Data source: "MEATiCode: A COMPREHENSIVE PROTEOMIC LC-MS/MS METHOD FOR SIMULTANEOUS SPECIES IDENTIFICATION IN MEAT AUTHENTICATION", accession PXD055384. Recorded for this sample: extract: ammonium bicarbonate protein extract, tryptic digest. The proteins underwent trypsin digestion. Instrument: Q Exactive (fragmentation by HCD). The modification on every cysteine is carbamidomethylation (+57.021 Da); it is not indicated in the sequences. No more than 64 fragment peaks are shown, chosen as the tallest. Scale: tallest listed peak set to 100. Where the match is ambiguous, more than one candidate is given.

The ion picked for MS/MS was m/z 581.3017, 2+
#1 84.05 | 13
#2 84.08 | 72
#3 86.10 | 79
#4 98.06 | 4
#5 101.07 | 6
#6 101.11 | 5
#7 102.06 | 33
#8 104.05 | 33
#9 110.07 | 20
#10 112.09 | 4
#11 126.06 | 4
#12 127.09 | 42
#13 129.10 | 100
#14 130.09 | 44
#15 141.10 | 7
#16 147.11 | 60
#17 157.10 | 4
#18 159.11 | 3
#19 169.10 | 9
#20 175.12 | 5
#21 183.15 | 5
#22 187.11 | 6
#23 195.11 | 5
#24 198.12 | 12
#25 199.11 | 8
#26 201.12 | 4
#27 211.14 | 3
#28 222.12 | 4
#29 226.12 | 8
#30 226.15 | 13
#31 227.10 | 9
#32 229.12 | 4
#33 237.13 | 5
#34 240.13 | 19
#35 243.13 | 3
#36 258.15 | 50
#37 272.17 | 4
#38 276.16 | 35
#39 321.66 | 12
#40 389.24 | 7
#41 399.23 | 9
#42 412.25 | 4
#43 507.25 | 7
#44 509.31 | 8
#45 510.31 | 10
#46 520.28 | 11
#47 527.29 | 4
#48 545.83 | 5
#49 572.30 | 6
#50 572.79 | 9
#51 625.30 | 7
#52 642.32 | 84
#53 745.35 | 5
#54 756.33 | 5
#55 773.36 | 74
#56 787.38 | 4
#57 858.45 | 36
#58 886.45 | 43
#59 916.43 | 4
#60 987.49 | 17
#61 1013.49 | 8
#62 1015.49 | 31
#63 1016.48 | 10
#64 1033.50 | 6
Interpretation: RIEQDMIEK [tentative]; RIEQDMLEK [tentative]
I/L variants: identical fragment masses.
Measured neutral mass: 1160.589 Da
Annotated peaks for the leading candidate:
84.05,Imm-E-H2O
84.08,Imm-K-NH3
86.10,Imm-L/I
101.07,Imm-Q
101.11,Imm-K
102.06,Imm-E
104.05,Imm-M
112.09,Imm-R-NH3
129.10,y1-H2O
130.09,y1-NH3
147.11,y1
243.13,IE internal
258.15,y2-H2O
276.16,y2
321.66,b5(2+)
389.24,y3
399.23,b3
520.28,y4
527.29,b4
572.30,precursor-H2O(2+)
572.79,precursor-NH3(2+)
625.30,b5-NH3
642.32,b5
745.35,y6-H2O
756.33,b6-NH3
773.36,b6
858.45,a7
886.45,b7
987.49,a8
1015.49,b8